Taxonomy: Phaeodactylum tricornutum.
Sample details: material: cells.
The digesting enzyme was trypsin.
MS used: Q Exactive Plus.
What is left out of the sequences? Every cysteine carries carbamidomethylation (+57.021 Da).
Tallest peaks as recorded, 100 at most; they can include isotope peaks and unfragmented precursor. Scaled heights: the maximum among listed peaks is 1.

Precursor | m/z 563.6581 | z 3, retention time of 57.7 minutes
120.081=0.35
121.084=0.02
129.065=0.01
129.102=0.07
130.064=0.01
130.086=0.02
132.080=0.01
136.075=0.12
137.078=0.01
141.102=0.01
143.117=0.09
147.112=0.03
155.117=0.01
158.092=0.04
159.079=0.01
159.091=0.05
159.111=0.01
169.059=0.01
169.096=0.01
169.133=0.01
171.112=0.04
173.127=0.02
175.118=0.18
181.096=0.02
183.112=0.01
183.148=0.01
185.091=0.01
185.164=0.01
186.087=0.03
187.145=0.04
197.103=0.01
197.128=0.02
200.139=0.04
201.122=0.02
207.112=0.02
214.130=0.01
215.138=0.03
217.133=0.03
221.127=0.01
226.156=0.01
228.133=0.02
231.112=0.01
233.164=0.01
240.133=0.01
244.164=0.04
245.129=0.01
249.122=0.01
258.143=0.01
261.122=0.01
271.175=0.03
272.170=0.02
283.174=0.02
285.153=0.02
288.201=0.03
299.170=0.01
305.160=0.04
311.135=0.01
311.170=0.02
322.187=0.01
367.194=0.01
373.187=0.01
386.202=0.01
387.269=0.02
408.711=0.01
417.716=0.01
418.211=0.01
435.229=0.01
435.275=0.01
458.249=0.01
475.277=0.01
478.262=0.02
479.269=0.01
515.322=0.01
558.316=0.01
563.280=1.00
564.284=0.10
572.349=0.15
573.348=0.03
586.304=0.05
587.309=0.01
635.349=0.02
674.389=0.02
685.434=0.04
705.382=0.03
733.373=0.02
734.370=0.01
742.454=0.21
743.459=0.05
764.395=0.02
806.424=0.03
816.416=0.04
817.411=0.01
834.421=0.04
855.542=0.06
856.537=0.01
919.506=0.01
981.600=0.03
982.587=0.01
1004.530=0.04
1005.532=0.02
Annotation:
175.118  y1 +R
288.201  y2 +I
387.269  y3 +V
515.322  y4 +Q
572.349  y5 +G
685.434  y6 +I
742.454  y7 +G
855.542  y8 +I
214.130  b2 +GR
458.249  b4 +PF
586.304  b5 +Q
733.373  b6 +F
367.194  b6 2+
834.421  b7 +T
417.716  b7 2+
1004.530  b9 +IG
158.092  y1-NH3
271.175  y2-NH3
197.103  b2-NH3
816.416  b7-H2O
408.711  b7-H2O 2+
558.316  a5
705.382  a6
806.424  a7
143.117  int. IG-CO
171.112  int. IG
186.087  int. GQ
187.145  int. TI-CO
197.128  int. TI-H2O
200.139  int. QV-CO
215.138  int. TI
217.133  int. PF-CO
221.127  int. FT-CO
228.133  int. QV
231.112  int. FT-H2O
245.129  int. PF
249.122  int. FT
285.153  int. GQV
299.170  int. IGQ
373.187  int. PFQ
120.081  immonium F
121.084  immonium F 13C
573.348  y5 13C
587.309  b5 13C
743.459  y7 13C
1005.532  b9 13C
Hits:
1. GRPFQFTIGIGQVIR	near certain
Mods: none
Chemical formula: C78H125N23O19
Monoisotopic mass: 1687.9522 Da
Precursor mass error: +0.2 ppm
Bonds covered: 12 of 14
Species: Phaeodactylum tricornutum
Measured neutral mass: 1687.952 Da
Residues whose order the peaks leave open: G1-R2, P3-F4